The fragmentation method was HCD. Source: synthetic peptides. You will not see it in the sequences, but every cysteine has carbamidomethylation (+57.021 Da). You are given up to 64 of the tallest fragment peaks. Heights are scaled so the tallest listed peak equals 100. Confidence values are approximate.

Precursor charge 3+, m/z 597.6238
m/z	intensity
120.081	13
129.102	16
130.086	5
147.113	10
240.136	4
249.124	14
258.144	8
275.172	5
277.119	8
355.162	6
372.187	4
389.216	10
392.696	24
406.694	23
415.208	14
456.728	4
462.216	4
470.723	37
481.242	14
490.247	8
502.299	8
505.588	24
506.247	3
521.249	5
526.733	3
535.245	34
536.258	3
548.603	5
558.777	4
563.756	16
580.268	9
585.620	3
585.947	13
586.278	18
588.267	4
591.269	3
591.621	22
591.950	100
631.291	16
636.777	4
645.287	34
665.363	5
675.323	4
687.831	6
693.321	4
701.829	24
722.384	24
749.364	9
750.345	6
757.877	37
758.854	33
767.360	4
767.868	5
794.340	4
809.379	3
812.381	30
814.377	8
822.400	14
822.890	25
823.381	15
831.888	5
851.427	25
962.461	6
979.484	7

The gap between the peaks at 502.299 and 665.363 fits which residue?
The gap comes to 163.064. The residue that fits is tyrosine (Y), residue mass 163.063.

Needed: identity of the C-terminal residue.
Lysine, symbol K.

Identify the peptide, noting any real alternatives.
  FEGRQGHQEGYINQK [near certain]

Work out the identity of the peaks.
  147.113 y1
  275.172 y2
  389.216 y3
  502.299 y4
  665.363 y5
  722.384 y6
  851.427 y7
  979.484 y8
  558.777 y9++
  757.877 y13++
  505.588 y13+++
  822.400 y14++
  548.603 y14+++
  277.119 b2
  490.247 b4
  675.323 b6
  812.381 b7
  406.694 b7++
  470.723 b8++
  535.245 b9++
  563.756 b10++
  645.287 b11++
  701.829 b12++
  758.854 b13++
  129.102 y1-H2O
  130.086 y1-NH3
  258.144 y2-NH3
  372.187 y3-NH3
  962.461 y8-NH3
  481.242 y8-H2O++
  749.364 y13-NH3++
  526.733 b9-NH3++
  636.777 b11-NH3++
  693.321 b12-NH3++
  750.345 b13-NH3++
  249.124 a2
  591.621 prec-H2O+++
  591.950 prec-NH3+++
  120.081 immonium F